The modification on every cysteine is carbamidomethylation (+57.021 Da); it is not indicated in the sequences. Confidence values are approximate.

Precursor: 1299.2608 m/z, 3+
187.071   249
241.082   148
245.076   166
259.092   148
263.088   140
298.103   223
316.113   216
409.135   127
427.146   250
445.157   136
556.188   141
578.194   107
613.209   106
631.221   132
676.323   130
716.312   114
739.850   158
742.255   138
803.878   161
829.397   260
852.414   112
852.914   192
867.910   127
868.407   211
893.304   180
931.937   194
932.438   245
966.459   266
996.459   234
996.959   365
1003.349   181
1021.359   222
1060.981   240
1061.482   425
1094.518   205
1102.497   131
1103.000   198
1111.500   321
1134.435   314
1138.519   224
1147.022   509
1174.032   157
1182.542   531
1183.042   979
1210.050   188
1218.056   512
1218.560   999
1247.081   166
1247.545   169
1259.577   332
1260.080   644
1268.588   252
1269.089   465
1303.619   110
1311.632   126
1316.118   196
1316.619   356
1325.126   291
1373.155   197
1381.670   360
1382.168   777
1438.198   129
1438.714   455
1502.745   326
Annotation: 263.088 y2, 578.194 y5, 893.304 y8, 1021.359 y9, 1134.435 y10, 716.312 b6, 829.397 b7, 966.459 b8, 1094.518 b9, 739.850 b12 2+, 803.878 b13 2+, 867.910 b14 2+, 931.937 b15 2+, 996.459 b16 2+, 1060.981 b17 2+, 1111.500 b18 2+, 1147.022 b19 2+, 1182.542 b20 2+, 1218.056 b21 2+, 1268.588 b22 2+, 1325.126 b23 2+, 1381.670 b24 2+, 1438.198 b25 2+, 245.076 y2-H2O, 1003.349 y9-H2O, 1102.497 b18-H2O 2+, 1103.000 b18-NH3 2+, 1138.519 b19-NH3 2+, 1174.032 b20-NH3 2+, 1259.577 b22-H2O 2+, 1260.080 b22-NH3 2+, 1316.118 b23-H2O 2+, 1316.619 b23-NH3 2+, 1373.155 b24-NH3 2+, 187.071 int(GE), 241.082 int(EE-H2O), 259.092 int(EE), 298.103 int(GEE-H2O), 316.113 int(GEE), 445.157 int(GEEE), 868.407 b14 2+ M+1, 932.438 b15 2+ M+1, 996.959 b16 2+ M+1, 1061.482 b17 2+ M+1, 1183.042 b20 2+ M+1, 1218.560 b21 2+ M+1, 1269.089 b22 2+ M+1, 1382.168 b24 2+ M+1
Best match: RAACEQLHQQQQQQQEETAAATLLLQGEEEGEED, probability 99%
Molecular formula: C157H251N49O65S
Mass error: +1.1 ppm
Bond coverage: 21 of 33
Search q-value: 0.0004
Neutral mass: 3894.761 Da
Residues the ladder does not order: R1-Q6, G27-E29, E30-E32, E33-D34

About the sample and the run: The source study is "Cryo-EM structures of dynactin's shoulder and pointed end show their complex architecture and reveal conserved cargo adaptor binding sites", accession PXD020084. Biological source: Homo sapiens. Recorded for this sample: run type: fraction series; material: purified dynactin complex from brain; treatment: BS3 crosslinking; dose: 1.5 mM BS3; time: 2 hours crosslinking at 4 °C; extract: peptide size exclusion crosslink enrichment; fraction: SEC fraction 10. Proteolytic enzyme: trypsin. What were the spectra measured on? Orbitrap Fusion Lumos.